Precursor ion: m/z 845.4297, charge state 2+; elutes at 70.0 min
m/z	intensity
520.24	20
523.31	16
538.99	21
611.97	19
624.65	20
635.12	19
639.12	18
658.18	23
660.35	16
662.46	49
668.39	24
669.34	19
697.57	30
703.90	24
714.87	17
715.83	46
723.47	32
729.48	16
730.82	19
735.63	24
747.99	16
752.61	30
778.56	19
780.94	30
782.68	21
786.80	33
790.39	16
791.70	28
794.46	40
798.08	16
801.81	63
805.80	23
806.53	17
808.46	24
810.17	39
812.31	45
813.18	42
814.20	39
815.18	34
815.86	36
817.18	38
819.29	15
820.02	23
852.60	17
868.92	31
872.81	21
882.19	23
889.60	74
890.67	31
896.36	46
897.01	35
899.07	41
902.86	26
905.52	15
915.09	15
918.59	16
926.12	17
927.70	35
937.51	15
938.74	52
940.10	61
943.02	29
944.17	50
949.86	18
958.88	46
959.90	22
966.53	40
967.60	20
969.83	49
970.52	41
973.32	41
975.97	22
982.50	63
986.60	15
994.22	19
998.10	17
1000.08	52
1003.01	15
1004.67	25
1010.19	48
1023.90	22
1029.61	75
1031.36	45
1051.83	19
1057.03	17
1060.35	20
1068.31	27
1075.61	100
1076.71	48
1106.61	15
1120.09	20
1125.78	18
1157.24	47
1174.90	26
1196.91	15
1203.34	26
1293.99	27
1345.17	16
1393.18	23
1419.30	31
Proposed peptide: ADEAEVADVKTVWTR [90%]
Precursor mass error: +4.7 ppm
Intensity explained: 16%
Cleavages seen: 8 of 14
Measured neutral mass: 1688.845 Da
Order not fixed by the main ion series: E3-E5, T11-R15
Annotated peaks: y5 at 662.46; y6 at 790.39; y7 at 889.60; y8 at 1004.67; y9 at 1075.61; y10 at 1174.90; y13++ at 752.61; y14++ at 810.17; y8-H2O at 986.60; b7-H2O at 668.39; y7 isotope at 890.67; y9 isotope at 1076.71

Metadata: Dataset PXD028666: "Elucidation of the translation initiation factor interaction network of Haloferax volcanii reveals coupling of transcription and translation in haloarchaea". The specimen is from Haloferax volcanii. Proteolysis was carried out with trypsin. Instrument and fragmentation method: LTQ Orbitrap Velos, CID. Fragments were measured at unit resolution, so match them within 0.5 m/z.